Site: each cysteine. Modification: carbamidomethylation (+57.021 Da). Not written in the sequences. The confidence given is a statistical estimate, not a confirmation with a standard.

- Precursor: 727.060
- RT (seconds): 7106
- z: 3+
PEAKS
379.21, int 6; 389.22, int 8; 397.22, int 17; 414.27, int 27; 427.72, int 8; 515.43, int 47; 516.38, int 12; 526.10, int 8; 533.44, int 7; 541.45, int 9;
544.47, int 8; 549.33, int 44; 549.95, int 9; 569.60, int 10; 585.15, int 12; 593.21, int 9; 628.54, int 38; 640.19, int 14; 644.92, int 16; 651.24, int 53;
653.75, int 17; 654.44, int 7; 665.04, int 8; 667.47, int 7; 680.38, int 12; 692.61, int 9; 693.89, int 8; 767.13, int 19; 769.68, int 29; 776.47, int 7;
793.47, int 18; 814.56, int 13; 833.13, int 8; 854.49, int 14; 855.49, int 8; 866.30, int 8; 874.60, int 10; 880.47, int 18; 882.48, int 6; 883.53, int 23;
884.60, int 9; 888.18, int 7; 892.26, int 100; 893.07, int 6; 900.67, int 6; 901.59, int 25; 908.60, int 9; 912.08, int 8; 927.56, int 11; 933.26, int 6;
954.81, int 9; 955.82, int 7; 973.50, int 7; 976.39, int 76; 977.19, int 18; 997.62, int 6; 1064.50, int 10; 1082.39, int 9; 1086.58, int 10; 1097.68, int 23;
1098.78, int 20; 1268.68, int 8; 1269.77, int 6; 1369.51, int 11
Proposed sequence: (fo)-SLPAPWLSMAPVSWITPGLK
Estimated confidence: moderate, 65%
Competing matches: S(fo)LPAPWLSMAPVSWITPGLK (very low, 20%)
The site of the modification is ambiguous.
From protein: Alpha-1B-glycoprotein (A1BG, P04217) | Measured neutral mass: 2178.158 Da
Peak annotations for the leading candidate: 379.21 [b4-H2O]; 397.22 [b4]; 414.27 [y4]; 515.43 [y5]; 516.38 [y5 isotope]; 549.33 [y10²⁺]; 585.15 [y11²⁺]; 628.54 [y6]; 640.19 [b12²⁺]; 680.38 [b6]; 693.89 [y13²⁺]; 793.47 [b7]; 814.56 [y7]; 833.13 [b15²⁺]; 874.60 [b16-H2O²⁺]; 880.47 [b8]; 892.26 [y16²⁺]; 901.59 [y8]; 927.56 [y17²⁺]; 976.39 [y18²⁺]; 1097.68 [y10]; 1098.78 [y10 isotope]

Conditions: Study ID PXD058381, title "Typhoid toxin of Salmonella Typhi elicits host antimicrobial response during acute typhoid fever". Taxonomy: Homo sapiens. Recorded for this sample: material: blood plasma, immunodepleted of 14 abundant proteins. Enzymatic digestion was performed using trypsin. The instrument in this experiment was LTQ Orbitrap Elite; ions were fragmented by CID. Low-resolution MS/MS; allow 0.5 m/z on fragment masses.